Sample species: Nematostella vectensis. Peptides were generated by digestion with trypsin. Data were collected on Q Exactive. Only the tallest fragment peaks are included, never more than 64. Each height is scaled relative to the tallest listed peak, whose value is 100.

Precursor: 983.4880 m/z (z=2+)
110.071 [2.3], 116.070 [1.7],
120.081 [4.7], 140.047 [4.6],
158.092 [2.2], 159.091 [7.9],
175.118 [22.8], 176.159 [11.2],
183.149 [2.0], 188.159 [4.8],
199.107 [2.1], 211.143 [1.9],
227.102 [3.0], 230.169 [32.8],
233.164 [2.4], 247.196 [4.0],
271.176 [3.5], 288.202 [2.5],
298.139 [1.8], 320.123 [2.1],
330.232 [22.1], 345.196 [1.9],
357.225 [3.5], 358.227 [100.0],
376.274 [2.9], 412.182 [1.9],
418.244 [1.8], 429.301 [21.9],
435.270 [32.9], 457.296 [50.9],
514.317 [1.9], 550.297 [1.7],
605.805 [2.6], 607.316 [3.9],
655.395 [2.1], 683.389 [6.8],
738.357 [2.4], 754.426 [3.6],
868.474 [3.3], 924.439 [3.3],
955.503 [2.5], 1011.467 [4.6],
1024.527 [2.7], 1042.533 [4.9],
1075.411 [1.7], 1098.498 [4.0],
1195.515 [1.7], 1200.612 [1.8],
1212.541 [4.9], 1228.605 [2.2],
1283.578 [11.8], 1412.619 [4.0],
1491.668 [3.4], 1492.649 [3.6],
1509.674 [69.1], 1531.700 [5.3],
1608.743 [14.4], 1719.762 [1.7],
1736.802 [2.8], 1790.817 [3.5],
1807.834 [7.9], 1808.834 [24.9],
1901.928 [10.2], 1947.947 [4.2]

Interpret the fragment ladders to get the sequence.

The precursor, m/z 983.4880 with charge state 2+, has neutral mass 1964.961 Da.

The y series is read from the C-terminus and starts from water plus a proton (19.018):
y1 175.118: +156.100 = R
y2 288.202: +113.084 = L/I
y3 435.270: +147.068 = F
y4 550.297: +115.027 = D
y5 607.316: +57.019 = G
y6 738.357: +131.041 = M
y7 924.439: +186.082 = W
y8 1011.467: +87.028 = S
y9 1098.498: +87.031 = S
y10 1212.541: +114.043 = N
y11 1283.578: +71.037 = A
y12 1412.619: +129.041 = E
y13 1509.674: +97.055 = P
y14 1608.743: +99.069 = V
Delta (MH+ - last y): 357.23 = Q with the terminal +229.16

b series | from N-terminus | start H+ (1.007):
b1 358.227: +357.220 = Q with the terminal +229.16
b2 457.296: +99.069 = V
b4 683.389: +226.093 = a gap (could be E + P, in either order)
b5 754.426: +71.037 = A
b6 868.474: +114.048 = N
b7 955.503: +87.029 = S
b8 1042.533: +87.030 = S
b9 1228.605: +186.072 = W
b? 1531.700: +303.095 = an unresolved gap
From the final b ion to the full peptide (MH+, water subtracted): 416.26 = an unresolved gap

The peptide matched here is (tmt)-QVPEANSSWMGDFIR; its mass is calculated as 1964.962 Da. The mass differences alone cannot distinguish L from I.

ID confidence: secure, 99%
Explained peaks:
- 175.118: y1 +R
- 288.202: y2 +I
- 435.270: y3 +F
- 550.297: y4 +D
- 607.316: y5 +G
- 738.357: y6 +M
- 924.439: y7 +W
- 1011.467: y8 +S
- 1098.498: y9 +S
- 1212.541: y10 +N
- 1283.578: y11 +A
- 1412.619: y12 +E
- 1509.674: y13 +P
- 1608.743: y14 +V
- 358.227: b1 +(tmt)-Q
- 457.296: b2 +V
- 683.389: b4 +PE
- 754.426: b5 +A
- 868.474: b6 +N
- 955.503: b7 +S
- 1042.533: b8 +S
- 1228.605: b9 +W
- 1531.700: b12 +MGD
- 158.092: y1-NH3
- 271.176: y2-NH3
- 418.244: y3-NH3
- 1195.515: y10-NH3
- 1491.668: y13-H2O
- 1492.649: y13-NH3
- 1024.527: b8-H2O
- 330.232: a1
- 429.301: a2
- 655.395: a4
- 1200.612: a9
- 199.107: internal-PE-CO
- 227.102: internal-PE
- 298.139: internal-PEA
- 320.123: internal-GDF
- 412.182: internal-PEAN
- 120.081: immonium F
- 159.091: immonium W
- 230.169: tag ion